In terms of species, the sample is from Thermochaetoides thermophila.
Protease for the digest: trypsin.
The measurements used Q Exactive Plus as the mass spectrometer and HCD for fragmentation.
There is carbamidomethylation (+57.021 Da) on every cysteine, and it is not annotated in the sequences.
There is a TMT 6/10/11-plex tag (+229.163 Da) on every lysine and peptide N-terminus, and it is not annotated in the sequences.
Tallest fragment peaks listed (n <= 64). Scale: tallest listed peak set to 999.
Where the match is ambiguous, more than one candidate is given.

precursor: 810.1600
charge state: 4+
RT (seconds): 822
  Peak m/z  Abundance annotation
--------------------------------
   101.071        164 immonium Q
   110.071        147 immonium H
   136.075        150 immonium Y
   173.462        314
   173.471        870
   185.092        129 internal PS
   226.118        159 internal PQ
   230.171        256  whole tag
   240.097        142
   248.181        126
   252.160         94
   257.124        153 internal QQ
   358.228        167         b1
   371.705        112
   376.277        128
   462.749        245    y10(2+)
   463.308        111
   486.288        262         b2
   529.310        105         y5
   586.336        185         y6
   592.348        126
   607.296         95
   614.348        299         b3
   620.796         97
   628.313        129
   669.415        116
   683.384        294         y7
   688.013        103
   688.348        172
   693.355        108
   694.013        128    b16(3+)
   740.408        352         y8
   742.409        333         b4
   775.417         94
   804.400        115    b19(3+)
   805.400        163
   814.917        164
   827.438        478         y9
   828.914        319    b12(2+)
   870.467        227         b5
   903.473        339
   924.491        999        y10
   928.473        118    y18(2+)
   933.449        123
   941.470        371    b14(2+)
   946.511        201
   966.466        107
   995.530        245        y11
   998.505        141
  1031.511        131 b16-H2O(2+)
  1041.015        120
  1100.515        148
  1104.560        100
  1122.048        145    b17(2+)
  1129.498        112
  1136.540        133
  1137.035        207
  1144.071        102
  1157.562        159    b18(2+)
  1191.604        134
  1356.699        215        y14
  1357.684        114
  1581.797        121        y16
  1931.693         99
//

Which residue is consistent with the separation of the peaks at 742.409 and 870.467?
The gap is 128.058, which matches glutamine (Q), residue mass 128.059.

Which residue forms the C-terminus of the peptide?
It is arginine (R).

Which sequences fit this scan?
QQQQQQQQAGHHPQPTYAPSGPGSAVPR
Confidence in the match: 0.99

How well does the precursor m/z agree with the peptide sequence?
A theoretical m/z of 810.1579 puts the error at +2.5 ppm.

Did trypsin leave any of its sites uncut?
None were missed.

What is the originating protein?
Transcriptional regulatory protein DEP1 (CTHT_0073270, G0SHT2, Chaetomium thermophilum), residues 613 to 640.